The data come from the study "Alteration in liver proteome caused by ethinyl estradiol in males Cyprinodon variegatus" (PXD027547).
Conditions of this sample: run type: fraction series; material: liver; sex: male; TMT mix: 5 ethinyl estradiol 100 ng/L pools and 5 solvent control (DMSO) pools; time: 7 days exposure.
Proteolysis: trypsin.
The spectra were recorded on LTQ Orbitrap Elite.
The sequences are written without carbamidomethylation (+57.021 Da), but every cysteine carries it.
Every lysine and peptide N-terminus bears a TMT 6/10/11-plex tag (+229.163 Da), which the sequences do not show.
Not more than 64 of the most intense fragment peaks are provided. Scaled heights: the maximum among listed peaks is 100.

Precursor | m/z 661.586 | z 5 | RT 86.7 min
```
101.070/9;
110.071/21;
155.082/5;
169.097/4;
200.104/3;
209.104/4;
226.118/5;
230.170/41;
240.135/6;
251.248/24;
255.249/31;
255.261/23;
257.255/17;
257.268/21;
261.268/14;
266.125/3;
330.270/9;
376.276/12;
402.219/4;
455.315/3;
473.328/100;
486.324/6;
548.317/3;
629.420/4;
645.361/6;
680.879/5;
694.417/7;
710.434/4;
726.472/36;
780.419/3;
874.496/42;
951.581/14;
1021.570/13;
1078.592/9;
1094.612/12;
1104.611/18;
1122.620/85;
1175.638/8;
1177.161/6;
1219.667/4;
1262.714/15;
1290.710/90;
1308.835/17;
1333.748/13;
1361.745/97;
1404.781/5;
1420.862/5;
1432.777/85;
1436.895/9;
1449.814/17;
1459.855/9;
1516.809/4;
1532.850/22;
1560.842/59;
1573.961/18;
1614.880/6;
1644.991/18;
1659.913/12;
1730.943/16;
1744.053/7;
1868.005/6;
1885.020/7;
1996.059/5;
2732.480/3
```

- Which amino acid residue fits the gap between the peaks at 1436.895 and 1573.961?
  The separation is 137.066, consistent with histidine (H) at residue mass 137.059.

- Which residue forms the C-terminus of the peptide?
  Lysine, written K.

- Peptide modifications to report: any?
  No, there is none to report.

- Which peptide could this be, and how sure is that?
  GDKDFTPAAAQVAHQKPQPGVPK
Estimated confidence: very high, 99%

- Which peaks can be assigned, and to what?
  101.07 [immonium Q]; 110.07 [immonium H]; 155.08 [internal PG]; 169.10 [internal PA]; 200.10 [internal AQ]; 209.10 [internal AH]; 226.12 [internal PQ]; 230.17 [cleaved tag]; 240.14 [internal PAA]; 266.13 [internal HQ]; 376.28 [y1+]; 402.22 [b2+]; 455.32 [y2-H2O+]; 473.33 [y2+]; 486.32 [internal QK]; 629.42 [y4+]; 694.42 [internal AHQK]; 710.43 [y9-NH3++]; 726.47 [y5+]; 874.50 [b4+]; 951.58 [y7+]; 1021.57 [b5+]; 1104.61 [b6-H2O+]; 1122.62 [b6+]; 1177.16 [b16++]; 1219.67 [b7+]; 1262.71 [a8+]; 1290.71 [b8+]; 1308.84 [y8+]; 1333.75 [a9+]; 1361.75 [b9+]; 1404.78 [a10+]; 1432.78 [b10+]; 1436.90 [y9+]; 1532.85 [a11+]; 1560.84 [b11+]; 1573.96 [y10+]; 1644.99 [y11+]; 1659.91 [b12+]; 1730.94 [b13+]; 1744.05 [y12+]; 1868.01 [b14+]; 1996.06 [b15+]; 2732.48 [b20+]

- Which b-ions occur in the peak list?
  b2, b4, b5, b6, b7, b8, b9, b10, b11, b12, b13, b14, b15, b16 and b20.

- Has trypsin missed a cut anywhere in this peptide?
  1 left uncut: after K3.